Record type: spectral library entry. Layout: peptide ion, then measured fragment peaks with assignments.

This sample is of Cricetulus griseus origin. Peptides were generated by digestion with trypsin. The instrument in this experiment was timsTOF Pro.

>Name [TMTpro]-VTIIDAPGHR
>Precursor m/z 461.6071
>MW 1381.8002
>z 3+
mz	Intensity	Ion
110.072	100	immonium H
115.088	4
122.072	18
150.072	7
155.089	8
158.093	15	y1-NH3
167.095	17
173.149	4
175.120	10	y1
179.074	3
187.146	2
188.650	1
195.091	12
201.129	3
227.148	5
231.132	7
239.148	9
251.200	46
255.250	53
257.255	60
259.262	55
263.278	50
267.291	50
271.160	6
275.161	5
281.174	4
295.150	3	y2-NH3
304.227	2
305.214	6	whole tag
309.167	1
311.155	11
329.148	3
352.172	6	y3-NH3
353.147	5
355.125	11
359.168	3
369.200	3	y3
376.287	15	a1
380.188	1
404.282	21	b1
406.218	4
415.176	1
433.205	1
449.224	12	y4-NH3
466.250	13	y4
477.330	2	a2
478.281	2
487.319	13	b2-H2O
504.325	2
505.329	33	b2
520.260	3	y5-NH3
537.289	19	y5
546.284	2
547.246	2
590.416	5	a3
591.295	2
600.405	2	b3-H2O
618.266	2
618.412	6	b3
619.403	2
635.310	3
652.319	8	y6
653.335	1
725.311	2
Reliability: confident, 99%